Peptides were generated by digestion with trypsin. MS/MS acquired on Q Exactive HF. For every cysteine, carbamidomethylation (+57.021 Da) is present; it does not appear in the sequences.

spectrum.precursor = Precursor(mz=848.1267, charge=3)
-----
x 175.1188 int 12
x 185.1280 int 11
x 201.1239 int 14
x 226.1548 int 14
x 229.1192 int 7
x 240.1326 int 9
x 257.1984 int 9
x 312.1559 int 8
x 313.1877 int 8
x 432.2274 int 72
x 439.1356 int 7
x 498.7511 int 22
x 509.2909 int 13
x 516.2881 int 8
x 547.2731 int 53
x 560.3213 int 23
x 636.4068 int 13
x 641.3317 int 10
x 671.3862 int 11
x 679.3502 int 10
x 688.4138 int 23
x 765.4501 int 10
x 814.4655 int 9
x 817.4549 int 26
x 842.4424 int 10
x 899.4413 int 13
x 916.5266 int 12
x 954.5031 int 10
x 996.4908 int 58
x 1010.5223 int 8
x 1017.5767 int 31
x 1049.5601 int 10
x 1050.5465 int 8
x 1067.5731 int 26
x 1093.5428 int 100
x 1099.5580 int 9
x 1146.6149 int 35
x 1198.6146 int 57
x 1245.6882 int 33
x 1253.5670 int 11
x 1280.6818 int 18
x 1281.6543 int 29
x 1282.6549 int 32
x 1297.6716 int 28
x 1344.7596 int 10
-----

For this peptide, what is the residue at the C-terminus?
Lysine, i.e. K.

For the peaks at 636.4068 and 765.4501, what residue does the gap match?
The gap is 129.0433, which matches glutamate (E), residue mass 129.0426.

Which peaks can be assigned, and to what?
432.2274 y4; 560.3213 y5 +K; 688.4138 y6 +K; 817.4549 y7 +E; 916.5266 y8 +V; 1017.5767 y9 +T; 509.2909 y9^2+; 1146.6149 y10 +E; 1245.6882 y11 +V; 1344.7596 y12 +V; 1010.5223 y18^2+; 226.1548 b2 +KP; 313.1877 b3 +S; 636.4068 b6 +PIL; 765.4501 b7 +E; 1067.5731 b10 +QSS; 1198.6146 b11 +M; 1297.6716 b12 +V; 671.3862 y6-NH3; 1049.5601 b10-H2O; 1050.5465 b10-NH3; 842.4424 prec-NH3^3+; 201.1239 int TV; 229.1192 int VE; 257.1984 int KK

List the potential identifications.
- KPSPILEQSSMVVETVEKKPGMK (near certain)

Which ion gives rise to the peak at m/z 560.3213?
m/z 560.3213 is due to y5, that is, the last 5 residues (KPGMK), charge 1+.

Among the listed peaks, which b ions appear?
b2, b3, b6, b7, b10, b11 and b12.